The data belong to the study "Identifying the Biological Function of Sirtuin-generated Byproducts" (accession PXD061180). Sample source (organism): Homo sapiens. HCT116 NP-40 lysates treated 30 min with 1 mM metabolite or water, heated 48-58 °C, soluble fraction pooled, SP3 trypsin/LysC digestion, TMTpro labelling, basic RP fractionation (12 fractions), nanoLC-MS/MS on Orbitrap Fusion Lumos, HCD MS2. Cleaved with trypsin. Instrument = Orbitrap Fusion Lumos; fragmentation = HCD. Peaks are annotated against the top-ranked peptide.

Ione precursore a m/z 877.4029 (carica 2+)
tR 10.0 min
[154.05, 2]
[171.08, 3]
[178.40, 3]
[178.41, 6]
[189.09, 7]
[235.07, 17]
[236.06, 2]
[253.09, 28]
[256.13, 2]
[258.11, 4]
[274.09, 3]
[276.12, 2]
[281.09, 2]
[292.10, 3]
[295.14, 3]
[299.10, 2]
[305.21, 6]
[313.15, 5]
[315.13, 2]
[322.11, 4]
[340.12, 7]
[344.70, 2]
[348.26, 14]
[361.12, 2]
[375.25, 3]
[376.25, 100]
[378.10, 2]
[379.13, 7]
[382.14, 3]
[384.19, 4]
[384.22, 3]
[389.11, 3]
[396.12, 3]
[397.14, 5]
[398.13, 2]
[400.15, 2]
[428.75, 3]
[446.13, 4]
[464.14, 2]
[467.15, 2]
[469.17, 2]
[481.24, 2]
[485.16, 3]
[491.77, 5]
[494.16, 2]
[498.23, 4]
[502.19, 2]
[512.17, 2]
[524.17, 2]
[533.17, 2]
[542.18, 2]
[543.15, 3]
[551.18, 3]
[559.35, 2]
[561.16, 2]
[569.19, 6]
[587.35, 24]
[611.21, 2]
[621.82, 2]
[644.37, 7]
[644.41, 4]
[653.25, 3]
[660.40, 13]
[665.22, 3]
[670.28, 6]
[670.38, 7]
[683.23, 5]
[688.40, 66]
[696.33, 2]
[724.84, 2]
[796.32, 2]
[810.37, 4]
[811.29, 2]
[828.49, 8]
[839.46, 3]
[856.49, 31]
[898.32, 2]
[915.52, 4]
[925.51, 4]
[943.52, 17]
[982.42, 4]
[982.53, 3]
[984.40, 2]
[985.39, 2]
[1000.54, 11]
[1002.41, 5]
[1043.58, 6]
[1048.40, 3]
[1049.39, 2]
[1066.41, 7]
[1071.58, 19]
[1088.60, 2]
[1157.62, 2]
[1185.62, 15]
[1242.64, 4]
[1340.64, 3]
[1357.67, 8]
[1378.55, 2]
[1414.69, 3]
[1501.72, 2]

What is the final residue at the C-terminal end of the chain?
Serine, S.

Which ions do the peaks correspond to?
253.09	y_2 +M[+15.9949]S
340.12	y_3 +S
397.14	y_4 +G
512.17	y_5 +D
569.19	y_6 +G
683.23	y_7 +N
811.29	y_9 +GA
898.32	y_10 +S
1066.41	y_12 +PA
1378.55	y_15 +PNT
376.25	b_1 +[+304.2071]-A
587.35	b_3 +PN
688.40	b_4 +T
856.49	b_6 +PA
943.52	b_7 +S
1000.54	b_8 +G
1071.58	b_9 +A
1185.62	b_10 +N
1242.64	b_11 +G
1357.67	b_12 +D
1414.69	b_13 +G
1501.72	b_14 +S
189.09	y_2-CH4SO
235.07	y_2-H2O
276.12	y_3-CH4SO
322.11	y_3-H2O
379.13	y_4-H2O
494.16	y_5-H2O
551.18	y_6-H2O
665.22	y_7-H2O
1002.41	y_12-CH4SO
1048.40	y_12-H2O
1049.39	y_12-NH3
670.38	b_4-H2O
839.46	b_6-NH3
925.51	b_7-H2O
982.53	b_8-H2O
1340.64	b_12-NH3
348.26	a_1
559.35	a_3
660.40	a_4
828.49	a_6
915.52	a_7
1043.58	a_9
1157.62	a_10
256.13	internal-PAS
274.09	internal-GSM[+15.9949]-H2O
292.10	internal-GSM[+15.9949]
295.14	internal-PNT-H2O
313.15	internal-PNT
384.19	internal-NTPA
481.24	internal-PNTPA
498.23	internal-PASGAN
305.21	tag ion

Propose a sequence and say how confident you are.
[+304.2071]-APNTPASGANGDGSM[+15.9949]S
Certainty: 0.99

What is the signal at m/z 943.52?
Ion: b_7. m/z: 943.52. Corresponds to the first 7 residues (APNTPAS), charge 1+.

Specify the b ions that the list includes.
b1, b3, b4, b6, b7, b8, b9, b10, b11, b12, b13 and b14.